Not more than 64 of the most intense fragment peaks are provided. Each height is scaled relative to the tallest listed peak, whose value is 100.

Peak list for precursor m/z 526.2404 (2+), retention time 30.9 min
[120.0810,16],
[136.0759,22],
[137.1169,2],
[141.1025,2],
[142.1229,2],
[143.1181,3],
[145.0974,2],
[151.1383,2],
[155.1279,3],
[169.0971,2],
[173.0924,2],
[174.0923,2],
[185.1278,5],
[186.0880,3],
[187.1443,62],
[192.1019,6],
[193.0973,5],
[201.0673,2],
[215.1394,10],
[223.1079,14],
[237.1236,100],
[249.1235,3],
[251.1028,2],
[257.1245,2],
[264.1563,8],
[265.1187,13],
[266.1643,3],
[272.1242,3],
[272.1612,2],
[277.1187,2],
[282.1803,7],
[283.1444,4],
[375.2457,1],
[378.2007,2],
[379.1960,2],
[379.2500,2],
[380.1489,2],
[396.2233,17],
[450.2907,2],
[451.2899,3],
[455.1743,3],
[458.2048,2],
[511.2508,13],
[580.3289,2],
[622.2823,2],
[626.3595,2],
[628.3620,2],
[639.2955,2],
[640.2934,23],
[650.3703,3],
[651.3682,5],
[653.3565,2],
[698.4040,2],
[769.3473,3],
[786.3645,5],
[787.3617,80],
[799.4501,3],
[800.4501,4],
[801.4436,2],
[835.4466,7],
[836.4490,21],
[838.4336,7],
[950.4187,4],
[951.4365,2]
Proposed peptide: TYFEDNPR[Label:13C(6)15N(4)]
Estimated confidence: firm, 99%
Elemental formula: C40[13C]6H64N8[15N]4O16
Error: +1.6 ppm
Share of listed intensity explained: 58%
Bonds covered: 7 of 7
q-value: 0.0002
Source protein: Probable ATP-dependent RNA helicase DDX56 (DDX56, Q9NY93)
Neutral mass: 1050.466 Da
Fragment annotation: Imm-F 120.0810; Imm-Y 136.0759; y1 185.1278; a2 237.1236; int(FE-28) 249.1235; b2 265.1187; int(FE) 277.1187; y2 282.1803; y3-17 379.1960; y3 396.2233; y4 511.2508; y5-18 622.2823; y5 640.2934; y6-18 769.3473; y6 787.3617; y7 950.4187

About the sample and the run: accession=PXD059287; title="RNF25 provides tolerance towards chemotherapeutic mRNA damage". Sample source (organism): Homo sapiens. Sample details: strain: HAP1; material: cells; dose: 5 µM; time: 4 hours; extract: diGly (ubiquitin remnant) peptide enrichment. Enzyme: trypsin. Which instrument and fragmentation? Q Exactive Plus and HCD.